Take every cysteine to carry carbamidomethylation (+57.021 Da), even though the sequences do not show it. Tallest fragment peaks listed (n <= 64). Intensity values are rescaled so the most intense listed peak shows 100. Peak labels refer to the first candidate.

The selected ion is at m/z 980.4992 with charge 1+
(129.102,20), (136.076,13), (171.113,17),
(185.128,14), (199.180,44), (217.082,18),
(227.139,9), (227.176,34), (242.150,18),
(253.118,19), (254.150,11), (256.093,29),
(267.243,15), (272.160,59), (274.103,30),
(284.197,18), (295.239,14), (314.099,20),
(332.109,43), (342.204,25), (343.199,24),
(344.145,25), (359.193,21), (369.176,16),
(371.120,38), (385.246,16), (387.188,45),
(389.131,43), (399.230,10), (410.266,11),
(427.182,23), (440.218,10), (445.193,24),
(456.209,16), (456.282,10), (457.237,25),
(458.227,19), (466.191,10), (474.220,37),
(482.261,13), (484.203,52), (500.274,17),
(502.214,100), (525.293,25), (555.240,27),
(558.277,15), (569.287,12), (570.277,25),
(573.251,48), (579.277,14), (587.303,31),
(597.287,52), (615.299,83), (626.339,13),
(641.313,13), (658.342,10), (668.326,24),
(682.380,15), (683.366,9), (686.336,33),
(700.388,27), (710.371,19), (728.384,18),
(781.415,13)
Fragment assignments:
- 253.12: y2
- 227.18: b2
- 342.20: b3
- 558.28: b5
- 615.30: b6
- 728.38: b7
- 597.29: b6-H2O
- 710.37: b7-H2O
- 781.42: b8-H2O
- 199.18: a2
- 242.15: int(GLA)
- 254.15: int(TGL-H2O)
- 272.16: int(TGL)
- 314.10: int(DDT-H2O)
- 332.11: int(DDT)
- 343.20: int(TGLA)
- 344.15: int(LDD)
- 389.13: int(DDTG)
- 445.19: int(LDDT)
- 136.08: immonium Y
Possible identities:
1. LLDDTGLAY: confident
PTMs: none
Molecular formula: C44H69N9O16
Theoretical neutral mass: 979.4862 Da
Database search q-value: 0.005
Source protein: CCR4-NOT transcription complex subunit 9 (CNOT9, Q92600)
Precursor neutral mass: 979.492 Da
Stretches of unproven order: D4-T5, A8-Y9
Probable second peptide in the scan: GDTIISLDF [z=1] - b3 274.10, b4 387.19, b5 500.27, b6 587.30, b7 700.39

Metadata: Sample from Homo sapiens. The study asks how the H3K27M histone mutation shapes HLA class I peptide presentation in paediatric diffuse midline glioma. Patient-derived H3K27M-mutant cell lines and isogenic lines with the mutant allele knocked out were profiled by immunopeptidomics, basal and after IFN-gamma stimulation. This subset holds the untreated BT245 parental and knockout samples, each as two acetonitrile fraction pools. Experimental condition: strain: BT245; material: cells; genotype: H3K27M knockout (mutant H3F3A allele disrupted); health: diffuse midline glioma, H3K27-altered; treatment: untreated; medium: tumour stem medium; extract: HLA class I immunoprecipitation (W6/32). These are peptides measured without any protease digest. Instrument and fragmentation method: Orbitrap Exploris 480, HCD.